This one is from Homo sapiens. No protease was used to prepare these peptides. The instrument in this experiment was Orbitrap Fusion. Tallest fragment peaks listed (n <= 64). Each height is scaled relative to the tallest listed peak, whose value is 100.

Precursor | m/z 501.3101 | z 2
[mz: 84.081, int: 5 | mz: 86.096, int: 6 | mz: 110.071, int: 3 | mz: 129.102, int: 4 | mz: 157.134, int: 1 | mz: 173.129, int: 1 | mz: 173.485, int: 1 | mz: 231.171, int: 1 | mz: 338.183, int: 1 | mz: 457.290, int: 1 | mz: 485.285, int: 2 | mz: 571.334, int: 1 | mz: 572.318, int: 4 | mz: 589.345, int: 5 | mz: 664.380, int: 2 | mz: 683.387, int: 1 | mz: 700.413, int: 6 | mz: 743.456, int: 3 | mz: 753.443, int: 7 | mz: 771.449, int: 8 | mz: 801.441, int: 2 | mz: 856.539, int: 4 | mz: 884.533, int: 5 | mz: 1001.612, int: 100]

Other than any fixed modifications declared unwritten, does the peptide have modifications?
No, there is none to report.

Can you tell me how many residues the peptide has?
Residue count: 9.

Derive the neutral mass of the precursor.
The neutral mass is 1000.606 Da, from (m/z − 1.00728) × 2.

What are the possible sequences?
RQSISKALV (confidence 99%)

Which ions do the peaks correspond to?
84.081  Imm-K-NH3
86.096  Imm-L/I
231.171  y2+
457.290  a4+
485.285  b4+
572.318  b5+
683.387  b6-NH3+
700.413  b6+
743.456  a7+
753.443  b7-H2O+
771.449  b7+
856.539  a8+
884.533  b8+
1001.612  precursor+

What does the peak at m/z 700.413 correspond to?
Ion: b6+. m/z: 700.413. Corresponds to the first 6 residues (RQSISK), charge 1+.

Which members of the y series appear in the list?
y2.

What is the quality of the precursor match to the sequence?
The computed m/z is 501.3087; the error is therefore +2.7 ppm.